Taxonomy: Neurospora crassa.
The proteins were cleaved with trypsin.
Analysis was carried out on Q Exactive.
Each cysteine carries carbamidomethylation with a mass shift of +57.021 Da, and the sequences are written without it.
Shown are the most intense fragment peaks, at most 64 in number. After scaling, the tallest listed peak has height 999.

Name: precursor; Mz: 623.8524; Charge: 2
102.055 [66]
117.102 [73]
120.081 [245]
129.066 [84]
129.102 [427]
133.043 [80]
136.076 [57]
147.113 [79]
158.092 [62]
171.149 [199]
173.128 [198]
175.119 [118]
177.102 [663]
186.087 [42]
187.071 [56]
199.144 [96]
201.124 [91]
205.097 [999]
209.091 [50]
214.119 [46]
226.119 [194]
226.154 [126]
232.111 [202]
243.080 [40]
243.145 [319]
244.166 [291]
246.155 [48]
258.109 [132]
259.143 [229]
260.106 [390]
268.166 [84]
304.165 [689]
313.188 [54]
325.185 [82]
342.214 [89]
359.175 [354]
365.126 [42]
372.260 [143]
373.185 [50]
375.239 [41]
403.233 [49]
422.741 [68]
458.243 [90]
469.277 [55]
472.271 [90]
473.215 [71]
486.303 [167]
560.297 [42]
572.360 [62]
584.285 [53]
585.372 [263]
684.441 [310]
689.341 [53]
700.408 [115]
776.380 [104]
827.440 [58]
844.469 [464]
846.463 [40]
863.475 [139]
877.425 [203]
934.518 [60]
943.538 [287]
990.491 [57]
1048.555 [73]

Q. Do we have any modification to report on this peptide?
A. Negative.

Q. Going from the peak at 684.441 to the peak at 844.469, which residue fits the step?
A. Gap of 160.028 observed, consistent with residue mass 160.031 for cysteine (C) with carbamidomethylation.

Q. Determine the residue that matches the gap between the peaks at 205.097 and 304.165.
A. Peak-to-peak difference 99.068; matches valine (V), residue mass 99.068.

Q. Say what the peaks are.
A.
120.081	immonium F
129.102	y1-H2O
133.043	immonium C(cam)
147.113	y1
171.149	int. VV-CO
177.102	a2
199.144	int. VV
205.097	b2
214.119	int. VN
226.154	y2-H2O
232.111	int. VC-CO
243.145	int. NK
244.166	y2
260.106	int. VC
304.165	b3
313.188	int. VVN
342.214	int. VNK
359.175	int. VVC
372.260	y3
375.239	a4
403.233	b4
422.741	y7²⁺
458.243	int. VVCV
469.277	y4-NH3
472.271	y8²⁺
473.215	int. CVVN
486.303	y4
585.372	y5
684.441	y6
827.440	y7-NH3
844.469	y7
943.538	y8

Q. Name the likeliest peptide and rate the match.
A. {"GFVVCVVNKPK": 0.99}

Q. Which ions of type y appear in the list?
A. y1, y2, y3, y4, y5, y6, y7 and y8.

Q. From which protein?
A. UV excision repair protein RAD23 (rad23, Q7S306), residues 65 to 75.

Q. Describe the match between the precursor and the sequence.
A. The calculated value is m/z 623.8525, and the resulting error is -0.1 ppm.

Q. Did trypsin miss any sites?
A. No.